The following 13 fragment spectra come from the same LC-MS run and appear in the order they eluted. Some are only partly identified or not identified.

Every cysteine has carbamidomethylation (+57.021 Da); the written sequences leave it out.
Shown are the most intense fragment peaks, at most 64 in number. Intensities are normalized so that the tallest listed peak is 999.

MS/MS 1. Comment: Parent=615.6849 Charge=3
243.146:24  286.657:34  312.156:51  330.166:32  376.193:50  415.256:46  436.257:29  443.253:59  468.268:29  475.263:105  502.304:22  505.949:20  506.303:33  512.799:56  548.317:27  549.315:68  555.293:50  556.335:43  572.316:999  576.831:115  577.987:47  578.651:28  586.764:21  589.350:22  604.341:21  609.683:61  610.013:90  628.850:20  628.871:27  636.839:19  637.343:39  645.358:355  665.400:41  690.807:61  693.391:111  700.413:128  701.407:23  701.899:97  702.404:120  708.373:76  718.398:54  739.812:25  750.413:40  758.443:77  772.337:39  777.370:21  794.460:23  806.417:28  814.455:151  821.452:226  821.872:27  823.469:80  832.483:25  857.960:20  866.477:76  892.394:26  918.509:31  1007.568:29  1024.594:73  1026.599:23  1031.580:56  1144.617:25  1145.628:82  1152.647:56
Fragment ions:
y3+ 376.193
y4+ 475.263
y5+ 572.316
y5++ 286.657
y6+ 700.413
y7+ 814.455
y9+ 1024.594
y9++ 512.799
y10++ 548.317
y11+ 1152.647
y11++ 576.831
y12++ 645.358
y13++ 701.899
y14++ 758.443
y16++ 866.477
y16+++ 577.987
b3+ 330.166
b4+ 443.253
b5+ 556.335
b6+ 693.391
b7+ 750.413
b8+ 821.452
b9+ 918.509
b10+ 1031.580
b11+ 1145.628
y5-NH3+ 555.293
y9-NH3+ 1007.568
y12-NH3++ 636.839
y16-NH3++ 857.960
b3-H2O+ 312.156
b12-NH3++ 628.850
a4+ 415.256
a6+ 665.400
precursor-H2O+++ 609.683
precursor-NH3+++ 610.013
internal-NK 243.146
y13++ M+1 702.404
Plausible peptides:
1. LSELIHGAPINKPVSNR	very strong, 99%
Theoretical neutral mass: 1844.0268 Da
Intensity explained: 80%
Backbone bonds with an ion: 13 of 16
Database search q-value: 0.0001
Order not shown by the fragments: S2-E3, S15-R17

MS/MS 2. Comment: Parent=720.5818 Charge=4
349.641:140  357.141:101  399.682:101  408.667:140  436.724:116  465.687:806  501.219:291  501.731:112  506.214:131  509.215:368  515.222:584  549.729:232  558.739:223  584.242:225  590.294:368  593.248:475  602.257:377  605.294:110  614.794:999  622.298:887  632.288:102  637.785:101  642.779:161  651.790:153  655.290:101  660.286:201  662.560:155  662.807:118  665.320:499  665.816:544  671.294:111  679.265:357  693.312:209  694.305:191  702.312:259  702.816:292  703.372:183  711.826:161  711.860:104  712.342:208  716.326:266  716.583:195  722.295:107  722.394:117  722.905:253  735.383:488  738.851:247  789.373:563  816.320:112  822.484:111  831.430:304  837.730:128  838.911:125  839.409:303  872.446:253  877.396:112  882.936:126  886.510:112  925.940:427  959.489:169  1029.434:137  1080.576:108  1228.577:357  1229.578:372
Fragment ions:
y4+ 509.215
y5+ 622.298
y6+ 735.383
y7+ 872.446
y7++ 436.724
y11+ 1228.577
y11++ 614.794
y12++ 665.320
y13++ 738.851
y14++ 789.373
y15++ 838.911
y17++ 925.940
y24++++ 662.560
b6+ 679.265
b7+ 816.320
b7++ 408.667
b8++ 465.687
b9+ 1029.434
b9++ 515.222
b10++ 558.739
b11++ 602.257
b12++ 651.790
b13++ 702.312
b23++ 1229.578
b9-H2O++ 506.214
b10-H2O++ 549.729
b11-H2O++ 593.248
b12-H2O++ 642.779
b13-H2O++ 693.312
precursor-NH3++++ 716.326
internal-PSGD 357.141
y24++++ M+1 662.807
y12++ M+1 665.816
b13++ M+1 702.816
precursor-NH3++++ M+1 716.583
Plausible peptides:
1. TMHGHDHNVSSVTFTPSGDHIISCSR	very strong, 99%
Theoretical neutral mass: 2878.2875 Da
Intensity explained: 71%
Backbone bonds with an ion: 16 of 25
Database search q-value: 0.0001
Order not shown by the fragments: T1-M2, H3-D6, P16-D19, C24-R26

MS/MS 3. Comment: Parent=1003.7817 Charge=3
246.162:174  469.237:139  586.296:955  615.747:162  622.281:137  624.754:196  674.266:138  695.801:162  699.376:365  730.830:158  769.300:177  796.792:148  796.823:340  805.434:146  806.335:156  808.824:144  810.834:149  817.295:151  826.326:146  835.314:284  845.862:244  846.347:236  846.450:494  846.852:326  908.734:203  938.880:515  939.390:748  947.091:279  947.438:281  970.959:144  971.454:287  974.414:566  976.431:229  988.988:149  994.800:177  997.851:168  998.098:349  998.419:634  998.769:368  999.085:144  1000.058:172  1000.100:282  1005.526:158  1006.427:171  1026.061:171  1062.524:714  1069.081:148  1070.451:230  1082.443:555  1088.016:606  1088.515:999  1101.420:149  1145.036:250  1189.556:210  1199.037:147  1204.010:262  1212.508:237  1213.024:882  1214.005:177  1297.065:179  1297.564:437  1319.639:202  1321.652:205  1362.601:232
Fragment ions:
y5+ 586.296
y6+ 699.376
y7+ 846.450
y9+ 1062.524
y11+ 1319.639
y16++ 970.959
y18++ 1088.016
y19++ 1145.036
y22++ 1297.065
y23++ 1362.601
y23+++ 908.734
b8+ 835.314
b16++ 938.880
b17++ 974.414
b19++ 1082.443
b21++ 1212.508
b8-H2O+ 817.295
b21-NH3++ 1204.010
precursor-NH3+++ 998.098
internal-PHCQV 622.281
y16++ M+1 971.454
y18++ M+1 1088.515
y22++ M+1 1297.564
Plausible peptides:
1. GDIMGCSNPHPHCQVWATDFLPNEAR	strong, 90%
Theoretical neutral mass: 3008.3116 Da
Intensity explained: 49%
Backbone bonds with an ion: 11 of 25
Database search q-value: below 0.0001
Order not shown by the fragments: G1-I3, G5-S7, P9-H10, P11-V15, T18-D19, P22-R26

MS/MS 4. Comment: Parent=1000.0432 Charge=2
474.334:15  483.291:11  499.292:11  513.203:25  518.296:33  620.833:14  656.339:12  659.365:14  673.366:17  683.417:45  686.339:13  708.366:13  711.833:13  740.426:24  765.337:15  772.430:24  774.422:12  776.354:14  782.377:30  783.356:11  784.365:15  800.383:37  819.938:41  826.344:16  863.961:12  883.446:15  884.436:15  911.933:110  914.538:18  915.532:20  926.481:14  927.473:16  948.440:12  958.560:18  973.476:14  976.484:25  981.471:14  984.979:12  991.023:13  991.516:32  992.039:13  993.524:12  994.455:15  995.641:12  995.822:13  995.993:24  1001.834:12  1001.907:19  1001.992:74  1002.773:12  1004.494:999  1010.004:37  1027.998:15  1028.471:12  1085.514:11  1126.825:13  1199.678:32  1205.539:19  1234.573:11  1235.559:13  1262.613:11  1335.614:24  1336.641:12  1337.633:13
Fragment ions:
y4+ 474.334
y8+ 958.560
b4+ 499.292
b6+ 740.426
b8+ 926.481
y16-NH3++ 927.473
precursor-H2O++ 991.023
precursor-NH3++ 991.516
Plausible peptides:
1. KQIEQLGEDNIEQLITK	strong, 90%
Theoretical neutral mass: 1998.0633 Da
Intensity explained: 6%
Backbone bonds with an ion: 5 of 16
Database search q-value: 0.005
Order not shown by the fragments: K1-E4, Q5-L6, G7-E8, N10-Q13, L14-K17

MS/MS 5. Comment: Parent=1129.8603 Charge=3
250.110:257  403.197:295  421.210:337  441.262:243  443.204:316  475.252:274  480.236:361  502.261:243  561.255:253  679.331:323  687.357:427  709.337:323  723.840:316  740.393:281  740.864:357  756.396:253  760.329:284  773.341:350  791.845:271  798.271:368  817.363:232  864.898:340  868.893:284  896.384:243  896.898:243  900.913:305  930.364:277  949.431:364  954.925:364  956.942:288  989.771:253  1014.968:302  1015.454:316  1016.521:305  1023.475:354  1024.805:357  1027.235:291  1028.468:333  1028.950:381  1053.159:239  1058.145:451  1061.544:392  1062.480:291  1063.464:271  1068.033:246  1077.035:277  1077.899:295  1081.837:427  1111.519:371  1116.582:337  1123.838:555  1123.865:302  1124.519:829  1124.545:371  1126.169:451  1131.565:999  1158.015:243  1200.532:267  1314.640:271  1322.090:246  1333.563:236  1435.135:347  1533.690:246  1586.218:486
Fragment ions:
y6+ 687.357
y9+ 1016.521
y28+++ 1023.475
b4+ 421.210
b17++ 954.925
b18++ 1028.468
b21++ 1158.015
y13-H2O+ 1314.640
b4-H2O+ 403.197
b15-H2O++ 817.363
b19-NH3++ 1063.464
b27-NH3++ 1435.135
precursor-H2O+++ 1123.865
Plausible peptides:
1. GYVTPIKDQGQCGSCWAFSATGSLEGQHFAK	weak, 60%

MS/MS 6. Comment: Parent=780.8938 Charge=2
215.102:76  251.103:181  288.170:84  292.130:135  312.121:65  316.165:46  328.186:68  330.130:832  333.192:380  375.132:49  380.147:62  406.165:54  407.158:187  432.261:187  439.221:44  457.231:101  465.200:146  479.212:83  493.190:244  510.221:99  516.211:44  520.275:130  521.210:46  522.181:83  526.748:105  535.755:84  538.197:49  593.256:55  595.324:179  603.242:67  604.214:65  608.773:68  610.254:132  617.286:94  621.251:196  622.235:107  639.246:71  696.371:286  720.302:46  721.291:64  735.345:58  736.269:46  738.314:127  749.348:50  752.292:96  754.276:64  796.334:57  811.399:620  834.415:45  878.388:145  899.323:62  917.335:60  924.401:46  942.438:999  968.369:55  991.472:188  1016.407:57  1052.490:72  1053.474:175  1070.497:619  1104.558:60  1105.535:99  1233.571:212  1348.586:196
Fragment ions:
y4+ 520.275
y6+ 749.348
y7+ 878.388
y8+ 991.472
y9+ 1104.558
b3+ 328.186
b4+ 457.231
y5-H2O+ 617.286
b4-H2O+ 439.221
Plausible peptides:
1. EVVEILENDPEFK	strong, 90%
Theoretical neutral mass: 1559.7719 Da
Intensity explained: 9%
Backbone bonds with an ion: 6 of 12
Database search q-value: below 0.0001
Order not shown by the fragments: E1-V3, N8-D9, P10-K13
Probable co-eluting peptide: DVDYQMDTYVWK, charge 2, m/z 781.85; its peaks: b2+ 215.102, b3+ 330.130, y2+ 333.192, y3+ 432.261, b4+ 493.190, y4+ 595.324, b5+ 621.251, y5+ 696.371, b6+ 752.292, y6+ 811.399, y7+ 942.438, b8+ 968.369, y8+ 1070.497, y10+ 1348.586

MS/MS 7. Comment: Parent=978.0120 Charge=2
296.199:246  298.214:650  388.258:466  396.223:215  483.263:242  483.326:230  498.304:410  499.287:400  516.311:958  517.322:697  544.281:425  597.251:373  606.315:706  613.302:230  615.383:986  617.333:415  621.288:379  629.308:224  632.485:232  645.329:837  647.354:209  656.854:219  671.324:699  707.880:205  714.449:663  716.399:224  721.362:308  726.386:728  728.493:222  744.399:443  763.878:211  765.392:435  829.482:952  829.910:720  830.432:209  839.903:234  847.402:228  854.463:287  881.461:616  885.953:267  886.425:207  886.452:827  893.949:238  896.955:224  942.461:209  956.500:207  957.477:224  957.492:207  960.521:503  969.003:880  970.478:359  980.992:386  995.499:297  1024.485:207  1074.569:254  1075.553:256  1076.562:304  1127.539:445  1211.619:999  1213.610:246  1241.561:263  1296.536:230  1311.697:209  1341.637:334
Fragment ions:
y3+ 388.258
y4+ 516.311
y5+ 615.383
y6+ 714.449
y7+ 829.482
y8+ 960.521
y9+ 1074.569
y10+ 1211.619
y10++ 606.315
y13++ 763.878
y15++ 885.953
b3+ 298.214
b5+ 544.281
b6+ 645.329
b7+ 744.399
b8+ 881.461
b9+ 995.499
b11+ 1241.561
b11++ 621.288
y4-H2O+ 498.304
y4-NH3+ 499.287
b7-H2O+ 726.386
b15-NH3++ 839.903
a6+ 617.333
a7+ 716.399
precursor-H2O++ 969.003
Plausible peptides:
1. ALIMDTVHNMDVVQQLK	very strong, 99%
Theoretical neutral mass: 1954.0016 Da
Intensity explained: 55%
Backbone bonds with an ion: 13 of 16
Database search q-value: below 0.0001
Order not shown by the fragments: A1-L2, Q15-K17

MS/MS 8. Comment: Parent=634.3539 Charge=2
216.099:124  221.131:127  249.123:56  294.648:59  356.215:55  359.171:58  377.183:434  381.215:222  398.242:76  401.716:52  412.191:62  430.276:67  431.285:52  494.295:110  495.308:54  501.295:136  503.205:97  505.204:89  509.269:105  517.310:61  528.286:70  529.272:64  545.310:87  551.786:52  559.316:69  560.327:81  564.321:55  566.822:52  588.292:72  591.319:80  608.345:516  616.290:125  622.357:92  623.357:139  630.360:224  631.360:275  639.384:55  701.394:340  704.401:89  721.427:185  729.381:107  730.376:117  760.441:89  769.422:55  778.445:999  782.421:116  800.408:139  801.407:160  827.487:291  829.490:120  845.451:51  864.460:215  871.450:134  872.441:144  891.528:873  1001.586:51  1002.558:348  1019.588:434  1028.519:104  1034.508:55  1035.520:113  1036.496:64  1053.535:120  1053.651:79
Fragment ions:
y3+ 381.215
y4+ 494.295
y5+ 608.345
y6+ 721.427
y7+ 778.445
y8+ 891.528
y9+ 1019.588
b2+ 249.123
b3+ 377.183
y5-NH3+ 591.319
y6-NH3+ 704.401
y7-H2O+ 760.441
y9-H2O+ 1001.586
y9-NH3+ 1002.558
y9-H2O++ 501.295
b3-H2O+ 359.171
b5-H2O+ 529.272
a2+ 221.131
internal-LGLN 398.242
Plausible peptides:
1. TFQLGLNIFSK	very strong, 99%
Theoretical neutral mass: 1266.6972 Da
Intensity explained: 51%
Backbone bonds with an ion: 7 of 10
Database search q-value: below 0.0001
Order not shown by the fragments: T1-F2, F9-K11
Probable co-eluting peptide: RADCILAAYYAAEAALR, charge 3, m/z 633.32; its peaks: y4+ 430.276, b4+ 503.205, y5+ 559.316, b5+ 616.290, y6+ 630.360, y7+ 701.394, b7+ 800.408, y8+ 864.460, b8+ 871.450, b9+ 1034.508

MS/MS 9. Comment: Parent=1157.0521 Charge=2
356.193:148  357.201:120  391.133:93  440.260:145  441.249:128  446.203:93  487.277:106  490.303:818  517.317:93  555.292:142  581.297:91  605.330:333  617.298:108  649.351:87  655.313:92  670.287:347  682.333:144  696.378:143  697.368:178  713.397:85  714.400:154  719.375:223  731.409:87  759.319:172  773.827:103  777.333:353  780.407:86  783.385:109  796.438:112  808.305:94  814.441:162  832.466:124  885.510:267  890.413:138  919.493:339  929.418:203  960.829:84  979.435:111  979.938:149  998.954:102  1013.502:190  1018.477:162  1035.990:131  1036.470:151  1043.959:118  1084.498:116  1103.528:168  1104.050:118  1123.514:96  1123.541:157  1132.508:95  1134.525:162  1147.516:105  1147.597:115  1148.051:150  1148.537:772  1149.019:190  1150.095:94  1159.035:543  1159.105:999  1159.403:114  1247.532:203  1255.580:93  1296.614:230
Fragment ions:
y4+ 490.303
y5+ 605.330
y6+ 719.375
y7+ 832.466
y8+ 919.493
y17++ 1043.959
b5+ 617.298
b6+ 777.333
b7+ 890.413
b8+ 1018.477
b9+ 1132.508
b10+ 1247.532
y7-H2O+ 814.441
b6-H2O+ 759.319
precursor-H2O++ 1148.051
precursor-NH3++ 1148.537
internal-LQN 356.193
Plausible peptides:
1. LLTECCLQNDFSINDPFVK	very strong, 99%
Theoretical neutral mass: 2312.0817 Da
Intensity explained: 37%
Backbone bonds with an ion: 12 of 18
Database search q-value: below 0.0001
Order not shown by the fragments: T3-C5, P16-K19

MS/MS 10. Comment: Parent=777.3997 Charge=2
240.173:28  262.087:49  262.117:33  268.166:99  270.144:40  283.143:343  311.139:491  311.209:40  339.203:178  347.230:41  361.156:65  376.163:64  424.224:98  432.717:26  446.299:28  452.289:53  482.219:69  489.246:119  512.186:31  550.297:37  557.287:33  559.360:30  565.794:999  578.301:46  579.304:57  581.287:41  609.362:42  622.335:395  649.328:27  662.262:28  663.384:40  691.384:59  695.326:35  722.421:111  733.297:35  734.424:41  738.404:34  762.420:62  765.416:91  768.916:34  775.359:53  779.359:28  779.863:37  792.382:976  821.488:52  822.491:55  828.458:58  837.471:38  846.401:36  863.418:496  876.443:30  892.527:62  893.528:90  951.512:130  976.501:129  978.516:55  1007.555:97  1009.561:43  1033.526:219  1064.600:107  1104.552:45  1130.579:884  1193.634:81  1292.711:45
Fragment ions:
y5+ 559.360
y6+ 722.421
y7+ 821.488
y8+ 892.527
y9+ 1007.555
y10+ 1193.634
y11+ 1292.711
b2+ 262.087
b3+ 361.156
b5+ 662.262
b6+ 733.297
y7+ M+1 822.491
Plausible peptides:
1. TCVWDAVYGTLIR	strong, 90%
Theoretical neutral mass: 1552.7708 Da
Intensity explained: 9%
Backbone bonds with an ion: 7 of 12
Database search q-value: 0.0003
Order not shown by the fragments: T1-C2, G9-R13
Probable co-eluting peptide: NFNLINVEYVLSK, charge 2, m/z 776.92; its peaks: b2+ 262.117, y3+ 347.230, b3+ 376.163, y4+ 446.299, b4+ 489.246, y5+ 609.362, y6+ 738.404, y7+ 837.471, y8+ 951.512, y9+ 1064.600

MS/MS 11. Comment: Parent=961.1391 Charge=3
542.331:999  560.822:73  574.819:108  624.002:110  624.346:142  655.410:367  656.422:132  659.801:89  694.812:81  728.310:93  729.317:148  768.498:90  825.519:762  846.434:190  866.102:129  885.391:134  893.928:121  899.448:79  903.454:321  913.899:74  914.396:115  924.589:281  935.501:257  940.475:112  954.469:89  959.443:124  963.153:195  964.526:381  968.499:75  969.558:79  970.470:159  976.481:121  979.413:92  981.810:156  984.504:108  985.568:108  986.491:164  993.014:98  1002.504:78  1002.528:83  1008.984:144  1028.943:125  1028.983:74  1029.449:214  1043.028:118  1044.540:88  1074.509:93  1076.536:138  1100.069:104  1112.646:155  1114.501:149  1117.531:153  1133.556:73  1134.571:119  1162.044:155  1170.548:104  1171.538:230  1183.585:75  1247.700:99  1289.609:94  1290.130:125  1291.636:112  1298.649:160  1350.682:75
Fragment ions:
y6+ 542.331
y7+ 655.410
y8+ 768.498
y9+ 825.519
y10+ 924.589
y12+ 1112.646
b10+ 1074.509
b13++ 694.812
b16++ 885.391
b17++ 913.899
b18++ 979.413
b19++ 1028.943
b22++ 1170.548
b11-NH3+ 1171.538
b14-H2O++ 729.317
b22-NH3++ 1162.044
b17++ M+1 914.396
b19++ M+1 1029.449
Plausible peptides:
1. GLYHGVDNFANEASFM[Oxidation]GMVGLLPGLAGK	strong, 90%
Theoretical neutral mass: 2880.3939 Da
Intensity explained: 42%
Backbone bonds with an ion: 9 of 27
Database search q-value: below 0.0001
Order not shown by the fragments: G1-A10, N11-A13, S14-M16, P23-K28

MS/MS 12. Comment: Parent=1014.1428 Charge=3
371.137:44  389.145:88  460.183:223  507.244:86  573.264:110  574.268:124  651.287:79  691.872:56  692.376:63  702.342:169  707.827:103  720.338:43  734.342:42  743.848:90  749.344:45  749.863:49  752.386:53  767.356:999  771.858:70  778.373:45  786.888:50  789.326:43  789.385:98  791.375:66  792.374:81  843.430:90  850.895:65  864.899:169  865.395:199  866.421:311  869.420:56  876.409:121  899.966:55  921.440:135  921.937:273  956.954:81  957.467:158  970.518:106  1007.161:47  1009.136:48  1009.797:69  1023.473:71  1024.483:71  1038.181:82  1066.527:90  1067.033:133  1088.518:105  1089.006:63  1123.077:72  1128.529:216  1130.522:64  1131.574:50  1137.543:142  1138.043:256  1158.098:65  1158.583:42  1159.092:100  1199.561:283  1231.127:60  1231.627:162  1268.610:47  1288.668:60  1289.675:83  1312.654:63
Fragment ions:
y5+ 507.244
y7+ 767.356
y8+ 866.421
y10+ 1128.529
y11+ 1199.561
y12+ 1312.654
y13++ 749.863
y14++ 778.373
b13++ 651.287
b14++ 707.827
b16++ 771.858
b17++ 864.899
b18++ 921.440
b19++ 956.954
b22++ 1137.543
y7-H2O+ 749.344
b15-H2O++ 734.342
b17++ M+1 865.395
b18++ M+1 921.937
b22++ M+1 1138.043
Plausible peptides:
1. ICHSVGGGSDISMLAGWLADFVPYTSDGK	strong, 90%
Theoretical neutral mass: 3039.4106 Da
Intensity explained: 50%
Backbone bonds with an ion: 10 of 28
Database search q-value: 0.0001
Order not shown by the fragments: I1-M13, D20-F21, P23-Y24, T25-K29

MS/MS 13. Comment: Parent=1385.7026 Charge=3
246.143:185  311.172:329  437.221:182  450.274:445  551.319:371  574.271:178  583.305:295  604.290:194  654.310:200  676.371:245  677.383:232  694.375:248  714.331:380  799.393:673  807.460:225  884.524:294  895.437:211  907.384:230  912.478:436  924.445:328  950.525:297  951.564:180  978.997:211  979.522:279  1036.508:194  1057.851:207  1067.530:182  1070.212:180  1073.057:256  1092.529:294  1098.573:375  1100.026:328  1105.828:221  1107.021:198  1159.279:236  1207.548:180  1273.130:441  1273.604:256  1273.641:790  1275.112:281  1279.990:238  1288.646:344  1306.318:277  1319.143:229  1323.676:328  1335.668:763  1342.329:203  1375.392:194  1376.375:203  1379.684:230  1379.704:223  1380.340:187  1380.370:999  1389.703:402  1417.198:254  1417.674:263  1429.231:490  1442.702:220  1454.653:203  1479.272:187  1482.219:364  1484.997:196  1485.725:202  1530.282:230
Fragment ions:
y7+ 884.524
y21++ 1273.130
y23++ 1379.684
y24++ 1429.231
b7+ 799.393
b8+ 912.478
b9+ 1098.573
b3-H2O+ 311.172
b8-NH3+ 895.437
precursor-H2O+++ 1379.704
y21++ M+1 1273.641
Plausible peptides:
1. LQSLNNELWTVVNVPFNYYTSSEMLQSILEKPLER	weak, 60%

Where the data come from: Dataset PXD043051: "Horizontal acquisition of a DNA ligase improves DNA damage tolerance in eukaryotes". Material from Adineta vaga was analysed. Conditions of this sample: material: whole animal soluble protein extract. The proteins had been digested by trypsin. The peptides were measured on timsTOF Pro.